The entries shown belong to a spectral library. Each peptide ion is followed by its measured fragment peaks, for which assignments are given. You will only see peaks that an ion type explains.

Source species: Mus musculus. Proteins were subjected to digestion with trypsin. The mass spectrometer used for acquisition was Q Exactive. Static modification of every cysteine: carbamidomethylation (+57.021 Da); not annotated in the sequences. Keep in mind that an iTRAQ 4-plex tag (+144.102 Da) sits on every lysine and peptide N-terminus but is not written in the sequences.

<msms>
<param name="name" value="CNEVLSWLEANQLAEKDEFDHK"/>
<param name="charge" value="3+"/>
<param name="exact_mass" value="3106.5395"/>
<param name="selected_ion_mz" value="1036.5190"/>
<mz_array>110.071 120.080 145.109 159.092 226.082 243.108 243.133 244.092 246.123 274.118 277.145 291.214 305.140 343.160 369.191 387.202 410.263 419.182 428.273 520.231 543.298 548.225 588.313 619.300 647.294 690.369 760.378 801.404 819.410 829.397 847.409 916.430 934.435 1015.485 1033.489 1206.643 1335.669 1406.709</mz_array>
<intensity_array>20 10 33 37 6 7 8 9 5 11 17 67 24 7 6 6 7 18 100 20 8 96 6 12 68 6 39 6 14 27 18 5 13 10 5 7 5 7</intensity_array>
<ann>"immonium H" "immonium F" "whole tag" "immonium W" "int. NE-H2O" "int. NQ" "int. LE" "int. NE" "int. SW-CO" "int. SW" "a1" "y1" "b1" "int. NEV" "int. LSW-H2O" "int. LSW" "y2-H2O" "b2" "y2" "a3" "y3" "b3" "int. AEKD" "a4" "b4" "y4" "b5" "y5-H2O" "y5" "b6-H2O" "b6" "y6-H2O" "y6" "b7-H2O" "b7" "y7" "y8" "y9"</ann>
</msms>
Reliability: 99%

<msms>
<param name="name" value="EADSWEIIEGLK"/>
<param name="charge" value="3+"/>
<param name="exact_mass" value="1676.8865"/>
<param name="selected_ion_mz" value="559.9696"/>
<mz_array>102.055 145.108 159.092 246.156 274.152 291.214 300.155 404.300 460.217 461.321 547.249 572.357 590.365 703.448 862.371 975.461</mz_array>
<intensity_array>15 41 35 19 26 100 10 12 17 47 10 24 22 10 37 12</intensity_array>
<ann>"immonium E" "whole tag" "immonium W" "a1" "b1" "y1" "int. IEG" "y2" "b3" "y3" "b4" "y4-H2O" "y4" "y5" "b6" "b7"</ann>
</msms>
Reliability: 99%

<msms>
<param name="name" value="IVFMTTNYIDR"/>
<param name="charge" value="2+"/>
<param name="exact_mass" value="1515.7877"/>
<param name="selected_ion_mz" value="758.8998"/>
<mz_array>104.053 112.087 120.081 136.076 145.108 158.092 175.119 216.098 230.198 247.144 250.118 258.193 273.119 278.113 290.145 317.145 357.262 379.161 386.205 476.335 480.209 504.331 566.293 635.372 663.310 680.336 781.383 882.432 1013.473 1142.528 1160.540 1259.608</mz_array>
<intensity_array>5 5 14 18 66 10 100 7 22 6 6 52 9 5 5 5 26 7 4 12 6 25 7 5 8 9 10 24 32 4 48 48</intensity_array>
<ann>"immonium M" "immonium R-NH3" "immonium F" "immonium Y" "whole tag" "y1-NH3" "y1" "int. TN" "a1" "int. VF" "int. NY-CO" "b1" "y2-NH3" "int. NY" "y2" "int. TTN" "b2" "int. TNY" "y3-NH3" "a3" "int. TTNY" "b3" "y4" "b4" "y5-NH3" "y5" "y6" "y7" "y8" "y9-H2O" "y9" "y10"</ann>
</msms>
Reliability: 99%

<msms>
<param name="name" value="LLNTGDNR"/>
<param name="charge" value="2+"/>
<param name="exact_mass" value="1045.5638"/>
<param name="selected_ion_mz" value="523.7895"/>
<mz_array>112.087 145.108 158.092 175.119 216.098 228.134 230.197 258.193 272.135 289.162 371.278 388.147 444.183 461.211 485.321 515.276 545.231 562.258 643.391 659.275 676.301 741.392 758.418 772.361 789.385</mz_array>
<intensity_array>5 51 10 32 3 2 13 22 28 100 6 2 3 5 10 3 3 8 2 9 22 3 12 4 50</intensity_array>
<ann>"immonium R-NH3" "whole tag" "y1-NH3" "y1" "int. NT" "int. LN" "a1" "b1" "y2-NH3" "y2" "b2" "int. NTGD" "y4-NH3" "y4" "b3" "p-NH3²⁺" "y5-NH3" "y5" "b5" "y6-NH3" "y6" "b6-NH3" "b6" "y7-NH3" "y7"</ann>
</msms>
Reliability: 99%